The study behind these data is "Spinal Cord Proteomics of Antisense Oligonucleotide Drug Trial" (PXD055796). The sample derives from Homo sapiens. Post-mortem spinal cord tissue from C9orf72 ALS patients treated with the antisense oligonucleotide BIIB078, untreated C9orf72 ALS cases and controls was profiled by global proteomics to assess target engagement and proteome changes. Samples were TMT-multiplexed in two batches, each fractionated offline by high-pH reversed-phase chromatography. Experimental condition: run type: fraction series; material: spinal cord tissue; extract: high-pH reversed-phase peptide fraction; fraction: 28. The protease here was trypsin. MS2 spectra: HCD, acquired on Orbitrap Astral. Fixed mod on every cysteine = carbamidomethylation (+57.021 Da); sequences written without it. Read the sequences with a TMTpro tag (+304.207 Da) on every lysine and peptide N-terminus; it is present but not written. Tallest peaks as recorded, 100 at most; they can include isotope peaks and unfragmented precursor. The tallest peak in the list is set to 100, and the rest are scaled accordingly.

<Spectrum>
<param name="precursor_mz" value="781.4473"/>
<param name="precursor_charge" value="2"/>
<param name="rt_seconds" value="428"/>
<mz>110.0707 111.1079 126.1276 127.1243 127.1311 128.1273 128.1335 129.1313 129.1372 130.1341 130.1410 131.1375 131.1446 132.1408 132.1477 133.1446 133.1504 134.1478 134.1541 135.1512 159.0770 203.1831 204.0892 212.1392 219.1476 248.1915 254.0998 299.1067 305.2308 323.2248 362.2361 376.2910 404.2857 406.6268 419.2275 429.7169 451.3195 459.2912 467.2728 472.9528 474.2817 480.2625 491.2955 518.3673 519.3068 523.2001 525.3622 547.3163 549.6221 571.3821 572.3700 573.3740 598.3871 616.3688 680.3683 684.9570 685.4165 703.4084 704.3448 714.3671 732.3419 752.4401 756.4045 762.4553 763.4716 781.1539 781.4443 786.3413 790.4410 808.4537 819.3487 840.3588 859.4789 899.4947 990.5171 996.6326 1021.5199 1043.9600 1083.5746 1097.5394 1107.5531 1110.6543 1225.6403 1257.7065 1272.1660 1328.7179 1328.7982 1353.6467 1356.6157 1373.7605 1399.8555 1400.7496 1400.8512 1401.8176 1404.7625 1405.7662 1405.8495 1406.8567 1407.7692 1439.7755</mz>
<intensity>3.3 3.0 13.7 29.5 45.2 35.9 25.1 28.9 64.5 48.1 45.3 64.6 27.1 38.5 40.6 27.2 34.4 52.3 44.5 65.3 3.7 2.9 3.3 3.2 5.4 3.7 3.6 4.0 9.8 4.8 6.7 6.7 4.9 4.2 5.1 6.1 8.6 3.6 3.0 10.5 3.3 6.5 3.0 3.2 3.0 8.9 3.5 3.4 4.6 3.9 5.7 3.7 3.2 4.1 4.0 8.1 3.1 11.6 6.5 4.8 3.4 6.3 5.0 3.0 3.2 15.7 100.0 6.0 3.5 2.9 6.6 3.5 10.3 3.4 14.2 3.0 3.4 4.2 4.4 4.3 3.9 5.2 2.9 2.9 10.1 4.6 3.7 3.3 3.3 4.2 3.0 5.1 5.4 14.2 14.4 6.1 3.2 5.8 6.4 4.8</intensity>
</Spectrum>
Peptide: GPLMSSSFK (confidence 99%)
Modifications: only the fixed ones | Calculated monoisotopic mass: 1560.8831 Da | Matched intensity: 72% | Bonds covered: 8 of 8
Assigned peaks:
781.4443,parent 2+
135.1512,reporter ion
131.1375,reporter ion
129.1372,reporter ion
134.1478,reporter ion
130.1341,reporter ion
130.1410,reporter ion
127.1311,reporter ion
134.1541,reporter ion
132.1477,reporter ion
132.1408,reporter ion
128.1273,reporter ion
133.1504,reporter ion
127.1243,reporter ion
129.1313,reporter ion
133.1446,reporter ion
131.1446,reporter ion
128.1335,reporter ion
990.5171,y6
126.1276,reporter ion
703.4084,b4
859.4789,y5
451.3195,y1
362.2361,b1
572.3700,b3
573.3740,b3 isotope
459.2912,b2
790.4410,b5
598.3871,y2
685.4165,y3